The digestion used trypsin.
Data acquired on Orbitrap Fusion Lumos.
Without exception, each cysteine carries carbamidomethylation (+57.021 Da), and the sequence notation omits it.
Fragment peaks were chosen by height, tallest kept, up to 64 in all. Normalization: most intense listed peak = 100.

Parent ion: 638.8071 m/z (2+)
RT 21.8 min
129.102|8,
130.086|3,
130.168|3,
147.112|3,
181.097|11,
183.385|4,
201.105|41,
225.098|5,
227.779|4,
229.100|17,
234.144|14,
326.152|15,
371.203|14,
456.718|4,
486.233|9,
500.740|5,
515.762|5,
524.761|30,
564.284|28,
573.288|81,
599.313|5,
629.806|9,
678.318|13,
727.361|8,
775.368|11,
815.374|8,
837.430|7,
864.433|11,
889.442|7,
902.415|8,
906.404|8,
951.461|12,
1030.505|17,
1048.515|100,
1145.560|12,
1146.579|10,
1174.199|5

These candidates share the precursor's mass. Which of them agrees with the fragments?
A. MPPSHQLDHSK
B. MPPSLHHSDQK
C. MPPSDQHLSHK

A

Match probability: 0.99
Peak labels:
147.112	y1
234.144	y2
371.203	y3
486.233	y4
599.313	y5
727.361	y6
864.433	y7
951.461	y8
1048.515	y9
524.761	y9++
1145.560	y10
573.288	y10++
229.100	b2
326.152	b3
906.404	b8
129.102	y1-H2O
130.086	y1-NH3
1030.505	y9-H2O
515.762	y9-H2O++
564.284	y10-H2O++
201.105	a2
629.806	precursor-H2O++
225.098	int(SH)
678.318	int(PSHQLD)